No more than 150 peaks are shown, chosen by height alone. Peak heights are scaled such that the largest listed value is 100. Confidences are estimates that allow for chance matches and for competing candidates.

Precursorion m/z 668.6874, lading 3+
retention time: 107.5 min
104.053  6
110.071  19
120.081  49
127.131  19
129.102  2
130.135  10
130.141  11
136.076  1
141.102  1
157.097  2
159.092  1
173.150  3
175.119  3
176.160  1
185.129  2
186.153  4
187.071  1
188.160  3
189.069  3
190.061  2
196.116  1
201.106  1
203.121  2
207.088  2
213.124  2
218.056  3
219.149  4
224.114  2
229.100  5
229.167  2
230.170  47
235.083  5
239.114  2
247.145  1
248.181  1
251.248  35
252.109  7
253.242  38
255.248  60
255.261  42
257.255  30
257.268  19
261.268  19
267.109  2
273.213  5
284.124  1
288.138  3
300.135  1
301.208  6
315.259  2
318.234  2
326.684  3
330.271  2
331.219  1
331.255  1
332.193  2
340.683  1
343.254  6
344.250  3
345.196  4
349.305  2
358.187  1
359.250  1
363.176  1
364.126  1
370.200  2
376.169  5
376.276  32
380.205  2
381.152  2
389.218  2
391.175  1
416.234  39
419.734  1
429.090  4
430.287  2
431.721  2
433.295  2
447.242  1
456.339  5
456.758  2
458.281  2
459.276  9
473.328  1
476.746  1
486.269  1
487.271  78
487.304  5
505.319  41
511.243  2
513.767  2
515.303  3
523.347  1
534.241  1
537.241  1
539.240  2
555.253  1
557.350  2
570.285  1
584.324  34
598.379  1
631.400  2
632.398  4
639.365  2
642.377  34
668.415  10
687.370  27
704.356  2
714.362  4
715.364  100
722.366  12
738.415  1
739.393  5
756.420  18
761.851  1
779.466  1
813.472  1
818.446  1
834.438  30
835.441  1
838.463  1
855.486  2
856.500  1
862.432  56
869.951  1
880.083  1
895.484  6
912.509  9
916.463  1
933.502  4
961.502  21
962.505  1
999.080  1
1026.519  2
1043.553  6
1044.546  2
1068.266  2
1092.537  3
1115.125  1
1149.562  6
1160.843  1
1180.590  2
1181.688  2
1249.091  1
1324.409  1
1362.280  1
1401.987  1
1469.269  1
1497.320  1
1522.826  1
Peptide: [TMT6plex]-ADAPMFVMGVNHEK[TMT6plex]
Posterior probability: 99%
Also possible: none
Modified residues: a TMT 6/10/11-plex tag on the N-terminus and a TMT 6/10/11-plex tag on K14 | Molecular formula: C83[13C]8H144N20[15N]2O24S2 | Monoisotopic mass: 2003.0374 Da | Precursor error: +1.5 ppm | Explained intensity: 66% | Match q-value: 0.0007 | Protein match: Glyceraldehyde-3-phosphate dehydrogenase (A0A3Q2G876) | Measured neutral mass: 2003.040 Da | Peptide ends: one end was not made by the enzyme
Fragment ions: 376.276: y1 | 505.319: y2 | 642.377: y3 | 756.420: y4 | 855.486: y5 | 912.509: y6 | 456.758: y6²⁺ | 1043.553: y7 | 301.208: b1 | 416.234: b2 | 487.271: b3 | 584.324: b4 | 715.364: b5 | 862.432: b6 | 961.502: b7 | 1092.537: b8 | 1149.562: b9 | 359.250: y1-NH3 | 487.304: y2-H2O | 738.415: y4-H2O | 739.393: y4-NH3 | 370.200: y4-NH3²⁺ | 838.463: y5-NH3 | 419.734: y5-NH3²⁺ | 895.484: y6-NH3 | 1026.519: y7-NH3 | 513.767: y7-NH3²⁺ | 273.213: a1 | 459.276: a3 | 687.370: a5 | 834.438: a6 | 933.502: a7 | 129.102: int(GV-CO) | 157.097: int(GV) | 187.071: int(DA) | 189.069: int(MG) | 201.106: int(PM-CO) | 219.149: int(FV-CO) | 224.114: int(NH-CO) | 229.100: int(PM) | 239.114: int(HE-CO) | 247.145: int(FV) | 252.109: int(NH) | 267.109: int(HE) | 284.124: int(DAP) | 288.138: int(VMG) | 300.135: int(APM) | 376.169: int(PMF) | 381.152: int(NHE) | 104.053: imm M | 110.071: imm H | 120.081: imm F | 230.170: cleaved tag | 127.131: tag reporter | 130.135: tag reporter | 130.141: tag reporter | 835.441: a6+i | 962.505: b7+i

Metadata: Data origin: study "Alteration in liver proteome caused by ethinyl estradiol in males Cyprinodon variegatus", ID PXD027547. Taxonomy: Cyprinodon variegatus. Sample details: run type: fraction series; material: liver; sex: male; TMT mix: 5 ethinyl estradiol 100 ng/L pools and 5 solvent control (DMSO) pools; time: 7 days exposure. Digestion protease: trypsin. The instrument in this experiment was LTQ Orbitrap Elite.